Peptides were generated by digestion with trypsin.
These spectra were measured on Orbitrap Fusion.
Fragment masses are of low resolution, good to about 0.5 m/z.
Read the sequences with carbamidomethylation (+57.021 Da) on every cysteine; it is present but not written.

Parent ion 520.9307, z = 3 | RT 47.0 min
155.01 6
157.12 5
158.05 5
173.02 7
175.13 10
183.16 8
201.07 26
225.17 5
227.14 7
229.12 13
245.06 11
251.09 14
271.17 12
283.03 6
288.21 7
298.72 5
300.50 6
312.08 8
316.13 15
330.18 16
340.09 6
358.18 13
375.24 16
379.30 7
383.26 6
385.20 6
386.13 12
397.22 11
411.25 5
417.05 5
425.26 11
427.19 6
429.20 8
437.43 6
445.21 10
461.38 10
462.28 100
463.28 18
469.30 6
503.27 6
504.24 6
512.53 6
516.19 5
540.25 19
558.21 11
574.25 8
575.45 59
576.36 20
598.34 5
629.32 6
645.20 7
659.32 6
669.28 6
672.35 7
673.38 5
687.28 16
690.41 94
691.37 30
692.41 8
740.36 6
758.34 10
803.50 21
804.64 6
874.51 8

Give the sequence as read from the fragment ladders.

For precursor m/z 520.9307 and charge 3+: neutral mass 1559.770 Da.

In the y series, reading runs from the C-terminus and begins at water plus a proton (19.018):
y1 175.13: +156.11 = R
y2 288.21: +113.08 = L/I
y3 375.24: +87.03 = S
y4 462.28: +87.04 = S
y5 575.45: +113.17 = L/I
y6 690.41: +114.96 = D
y7 803.50: +113.09 = L/I
y8 874.51: +71.01 = A
The whole peptide (MH+) lies 686.27 above the last y ion, matching a gap that this step does not resolve

Start at 1.007 (a proton) and follow the b series from the N-terminus:
b2 201.07: +200.06 = maybe A + E, or L/I + S, or T + V; order not shown
b3 330.18: +129.11 = E
b5 558.21: +228.03 = maybe D + L/I, or E + V, or M + P, or N + N; order not shown
b6 687.28: +129.07 = E
b7 758.34: +71.06 = A

From these steps alone: [200.06]E[228.03]EALDLSSLR. L stands for leucine or isoleucine, which have the same mass.

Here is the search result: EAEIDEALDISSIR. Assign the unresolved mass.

200.06 Da is EA, whose residues add up to 200.080.
228.03 Da is ID, whose residues add up to 228.111.
Whole peptide: calculated 1559.768 Da, measured 1559.770.

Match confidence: high
Fragment matches:
157.12: y1-H2O
173.02: a2
175.13: y1
183.16: b2-H2O
201.07: b2
271.17: y2-NH3
288.21: y2
312.08: b3-H2O
330.18: b3
358.18: y3-NH3
375.24: y3
425.26: b4-H2O
445.21: y4-NH3
462.28: y4
463.28: y4 isotope
540.25: b5-H2O
558.21: b5
575.45: y5
576.36: y5 isotope
659.32: a6
669.28: b6-H2O
687.28: b6
690.41: y6
691.37: y6 isotope
740.36: b7-H2O
758.34: b7
803.50: y7
804.64: y7 isotope
874.51: y8